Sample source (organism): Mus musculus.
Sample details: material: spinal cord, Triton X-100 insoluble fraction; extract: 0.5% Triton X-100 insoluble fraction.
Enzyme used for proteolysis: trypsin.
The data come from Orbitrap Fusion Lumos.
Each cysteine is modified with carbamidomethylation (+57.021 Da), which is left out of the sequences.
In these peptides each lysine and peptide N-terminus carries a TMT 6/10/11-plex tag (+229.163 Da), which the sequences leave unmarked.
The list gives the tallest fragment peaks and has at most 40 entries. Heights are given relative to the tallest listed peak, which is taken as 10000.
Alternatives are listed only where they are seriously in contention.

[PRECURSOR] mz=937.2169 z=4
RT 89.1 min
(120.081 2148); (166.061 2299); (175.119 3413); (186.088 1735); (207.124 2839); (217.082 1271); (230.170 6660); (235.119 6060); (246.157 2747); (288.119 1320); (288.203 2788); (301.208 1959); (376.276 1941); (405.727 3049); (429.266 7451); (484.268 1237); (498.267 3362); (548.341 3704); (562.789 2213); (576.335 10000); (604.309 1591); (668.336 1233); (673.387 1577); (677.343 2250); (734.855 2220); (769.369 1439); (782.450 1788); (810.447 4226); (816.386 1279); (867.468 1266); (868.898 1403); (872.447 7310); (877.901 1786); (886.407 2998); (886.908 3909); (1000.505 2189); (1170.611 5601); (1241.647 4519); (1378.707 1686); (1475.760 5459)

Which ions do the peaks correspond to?
175.119 -> y1 +R, 246.157 -> y2 +A, 872.447 -> y8, 1000.505 -> y9 +Q, 1170.611 -> y11 +GL, 1241.647 -> y12 +A, 1378.707 -> y13 +H, 1475.760 -> y14 +P, 301.208 -> b1 +A, 429.266 -> b2 +Q, 576.335 -> b3 +F, 673.387 -> b4 +P, 810.447 -> b5 +H, 405.727 -> b5²⁺, 867.468 -> b6 +G, 498.267 -> b7²⁺ +Q, 562.789 -> b8²⁺ +E, 677.343 -> b10²⁺ +TQ, 734.855 -> b11²⁺ +D, 886.407 -> b14²⁺ +STD, 604.309 -> b9-H2O²⁺, 668.336 -> b10-H2O²⁺, 769.369 -> b12-H2O²⁺, 877.901 -> b14-NH3²⁺, 548.341 -> a3, 782.450 -> a5, 186.088 -> internal GQ, 207.124 -> internal PH-CO, 217.082 -> internal TD, 235.119 -> internal PH, 288.119 -> internal SEA, 120.081 -> F immonium, 230.170 -> whole tag, 886.908 -> b14²⁺ M+1

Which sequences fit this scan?
- AQFPHGQETQDSTDLSEAVPHAGLQPELSAEAR - 0.99

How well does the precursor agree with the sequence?
The error is +5.4 ppm relative to the theoretical m/z of 937.2118.

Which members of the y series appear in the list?
y1, y2, y8, y9, y11, y12, y13 and y14.